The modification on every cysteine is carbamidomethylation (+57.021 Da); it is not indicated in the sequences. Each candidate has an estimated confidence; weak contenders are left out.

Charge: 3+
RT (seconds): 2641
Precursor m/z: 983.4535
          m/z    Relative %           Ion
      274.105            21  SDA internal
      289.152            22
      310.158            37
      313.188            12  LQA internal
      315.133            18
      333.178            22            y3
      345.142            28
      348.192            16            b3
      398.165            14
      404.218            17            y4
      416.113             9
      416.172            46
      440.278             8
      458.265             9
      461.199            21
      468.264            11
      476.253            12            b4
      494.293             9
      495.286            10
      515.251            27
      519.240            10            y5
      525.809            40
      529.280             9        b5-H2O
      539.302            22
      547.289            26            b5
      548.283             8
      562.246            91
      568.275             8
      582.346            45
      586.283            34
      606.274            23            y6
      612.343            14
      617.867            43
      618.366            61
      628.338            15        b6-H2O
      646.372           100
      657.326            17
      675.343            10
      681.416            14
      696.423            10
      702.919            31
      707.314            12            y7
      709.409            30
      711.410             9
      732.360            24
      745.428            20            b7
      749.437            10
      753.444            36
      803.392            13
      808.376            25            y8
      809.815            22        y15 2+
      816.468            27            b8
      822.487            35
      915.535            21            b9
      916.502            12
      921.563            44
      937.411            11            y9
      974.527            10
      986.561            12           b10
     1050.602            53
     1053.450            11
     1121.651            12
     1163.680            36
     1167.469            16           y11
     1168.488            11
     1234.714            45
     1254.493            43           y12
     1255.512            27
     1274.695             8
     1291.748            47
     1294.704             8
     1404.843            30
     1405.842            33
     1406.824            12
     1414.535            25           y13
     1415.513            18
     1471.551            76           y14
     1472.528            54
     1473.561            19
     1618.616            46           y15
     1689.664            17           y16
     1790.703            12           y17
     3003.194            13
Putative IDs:
#1 SFLQAVVAVAATTAFGCSDDETTSDAGEK (prob. 99%)
Elemental formula: C124H194N32O49S | Monoisotopic mass: 2947.3393 Da | Matched intensity: 28% | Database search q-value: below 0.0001 | Protein match: Metallophosphatase (BHS09_06860, A0AAE6FWY3) | Taxon: Myxococcus xanthus | Order not shown by the fragments: S1-L3, A11-T12, G27-K29

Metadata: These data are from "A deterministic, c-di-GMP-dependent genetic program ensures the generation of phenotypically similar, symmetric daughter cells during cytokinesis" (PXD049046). Sample organism: Myxococcus xanthus. The sample: material: cells; treatment: biotin 100 µM and cephalexin 35 µg/ml; time: 4 h; medium: 1% CTT liquid medium; extract: streptavidin enrichment of biotinylated proteins, on-bead tryptic digest. The peptides result from digestion with trypsin. Data were collected with HCD fragmentation on Orbitrap Exploris 480.